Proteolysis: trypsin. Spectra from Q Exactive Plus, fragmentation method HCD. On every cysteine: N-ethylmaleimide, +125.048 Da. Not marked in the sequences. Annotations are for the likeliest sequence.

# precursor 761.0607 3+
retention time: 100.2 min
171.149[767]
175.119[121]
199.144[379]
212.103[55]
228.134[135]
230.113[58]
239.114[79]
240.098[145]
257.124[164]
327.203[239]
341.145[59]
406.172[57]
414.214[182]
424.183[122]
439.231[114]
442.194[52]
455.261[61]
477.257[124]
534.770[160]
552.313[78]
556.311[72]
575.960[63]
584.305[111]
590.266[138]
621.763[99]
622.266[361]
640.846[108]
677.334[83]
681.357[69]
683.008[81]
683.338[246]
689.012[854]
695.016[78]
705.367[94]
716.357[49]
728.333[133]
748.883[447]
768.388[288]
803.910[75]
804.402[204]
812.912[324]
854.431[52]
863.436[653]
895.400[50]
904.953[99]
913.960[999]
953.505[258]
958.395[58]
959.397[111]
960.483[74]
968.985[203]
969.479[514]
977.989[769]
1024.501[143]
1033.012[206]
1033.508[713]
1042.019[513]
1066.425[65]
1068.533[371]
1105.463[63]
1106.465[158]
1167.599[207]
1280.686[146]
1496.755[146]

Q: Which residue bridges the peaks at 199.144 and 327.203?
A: The peaks are 128.059 apart, matching glutamine (Q) with residue mass 128.059.

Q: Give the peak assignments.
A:
* 175.119 = y(1) +R
* 439.231 = y(3) +TY
* 552.313 = y(4) +I
* 681.357 = y(5) +E
* 768.388 = y(6) +S
* 953.505 = y(8) +GK
* 477.257 = y(8)^2+
* 1068.533 = y(9) +N(+0.98)
* 534.770 = y(9)^2+
* 1167.599 = y(10) +V
* 584.305 = y(10)^2+
* 1280.686 = y(11) +L
* 640.846 = y(11)^2+
* 705.367 = y(12)^2+ +E
* 1496.755 = y(13) +S
* 748.883 = y(13)^2+
* 812.912 = y(14)^2+ +Q
* 863.436 = y(15)^2+ +T
* 913.960 = y(16)^2+ +T
* 977.989 = y(17)^2+ +Q
* 1042.019 = y(18)^2+ +Q
* 695.016 = y(18)^3+
* 199.144 = b(2) +VV
* 327.203 = b(3) +Q
* 455.261 = b(4) +Q
* 556.311 = b(5) +T
* 803.910 = y(14)-H2O^2+
* 804.402 = y(14)-NH3^2+
* 904.953 = y(16)-H2O^2+
* 968.985 = y(17)-H2O^2+
* 969.479 = y(17)-NH3^2+
* 1033.012 = y(18)-H2O^2+
* 1033.508 = y(18)-NH3^2+
* 854.431 = b(8)-H2O
* 171.149 = a(2)
* 212.103 = QT-H2O internal
* 228.134 = VQ internal
* 230.113 = QT internal
* 257.124 = QQ internal

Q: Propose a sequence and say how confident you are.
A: VVQQTTQSELVN(+0.98)GKSEITYR
Conf.: 99%